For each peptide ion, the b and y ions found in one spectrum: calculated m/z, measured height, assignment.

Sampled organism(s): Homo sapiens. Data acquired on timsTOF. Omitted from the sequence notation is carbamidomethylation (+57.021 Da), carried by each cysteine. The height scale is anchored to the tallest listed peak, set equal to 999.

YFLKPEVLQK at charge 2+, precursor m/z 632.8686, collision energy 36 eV
275.171:679 (y2)
311.139:867 (b2)
388.255:763 (y3)
424.223:877 (b3)
487.324:650 (y4)
616.366:622 (y5)
713.419:669 (y6)
778.413:104 (b6)
841.514:999 (y7)
877.482:848 (b7)
954.598:659 (y8)
990.566:782 (b8)
1101.667:349 (y9)
1118.625:254 (b9)

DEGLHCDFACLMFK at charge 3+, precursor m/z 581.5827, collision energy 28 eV
294.181:395 (y2)
425.222:433 (y3)
487.687:433 (b8++)
552.241:356 (b5)
664.783:643 (y10++)
698.336:604 (y5)
749.836:999 (y12++)
769.374:255 (y6)
814.357:623 (y13++)
916.442:318 (y7)
974.367:490 (b8)
1031.469:299 (y8)
1045.404:477 (b9)
1191.500:127 (y9)
1205.435:242 (b10)

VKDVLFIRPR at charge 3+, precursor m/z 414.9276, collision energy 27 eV
344.716:319 (y5++)
401.258:466 (y6++)
428.273:91 (y3)
450.793:410 (y7++)
508.306:999 (y8++)
541.357:231 (y4)
555.350:140 (b5)
572.353:280 (y9++)
688.425:298 (y5)
801.509:182 (y6)
900.578:123 (y7)
1015.605:196 (y8)

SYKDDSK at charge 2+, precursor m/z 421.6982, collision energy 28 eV
349.172:370 (y3)
464.199:365 (y4)
494.225:348 (b4)
592.294:999 (y5)
609.251:146 (b5)
755.357:393 (y6)

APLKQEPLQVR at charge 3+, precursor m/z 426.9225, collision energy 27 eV
402.246:999 (y3)
499.293:855 (y8++)
515.330:677 (y4)
612.383:677 (y5)
667.377:311 (b6)
741.425:955 (y6)
869.484:255 (y7)
877.514:544 (b8)

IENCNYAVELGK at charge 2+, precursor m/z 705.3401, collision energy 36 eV
204.134:469 (y2)
317.218:630 (y3)
357.177:223 (b3)
446.261:999 (y4)
517.208:377 (b4)
545.329:853 (y5)
616.366:653 (y6)
631.250:261 (b5)
779.430:753 (y7)
865.351:500 (b7)
893.473:369 (y8)
1053.503:438 (y9)
1093.462:407 (b9)
1167.546:77 (y10)
1296.589:92 (y11)